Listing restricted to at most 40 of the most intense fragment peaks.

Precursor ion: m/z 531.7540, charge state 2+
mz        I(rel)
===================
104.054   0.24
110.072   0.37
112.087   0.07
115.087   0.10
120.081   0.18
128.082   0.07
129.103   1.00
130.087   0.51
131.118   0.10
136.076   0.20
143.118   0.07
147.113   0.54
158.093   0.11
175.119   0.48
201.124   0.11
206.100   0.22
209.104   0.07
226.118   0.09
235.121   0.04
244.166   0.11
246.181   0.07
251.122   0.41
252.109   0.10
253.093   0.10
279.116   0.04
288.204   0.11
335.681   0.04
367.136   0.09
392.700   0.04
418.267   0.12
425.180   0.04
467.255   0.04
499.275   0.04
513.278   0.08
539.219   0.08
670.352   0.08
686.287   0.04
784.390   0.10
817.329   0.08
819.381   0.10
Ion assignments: 129.103 = y1-H2O | 147.113 = y1 | 130.087 = y1-NH3 | 251.122 = a2 | 110.072 = H immonium | 104.054 = M immonium | 120.081 = F immonium | 418.267 = y4 | 201.124 = y4-NH3++ | 253.093 = internal-HD | 252.109 = internal-NH | 784.390 = y7 | 367.136 = internal-NHD | 817.329 = b7 | 670.352 = y6 | 246.181 = y2 | 425.180 = internal-HDTA | 335.681 = y6++ | 392.700 = y7++ | 279.116 = b2
Possible peptides:
1. MFNHDTAVK | 99%
Chemical formula: C46H71N13O14S | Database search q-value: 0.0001 | Protein match: Matrix AAA protease MAP-1 (map-1, Q7RVQ0) | Protein's organism: Neurospora crassa

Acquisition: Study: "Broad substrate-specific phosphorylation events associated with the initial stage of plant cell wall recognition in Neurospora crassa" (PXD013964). Origin (species): Neurospora crassa. enzyme=trypsin. The mass spectrometer was Q Exactive.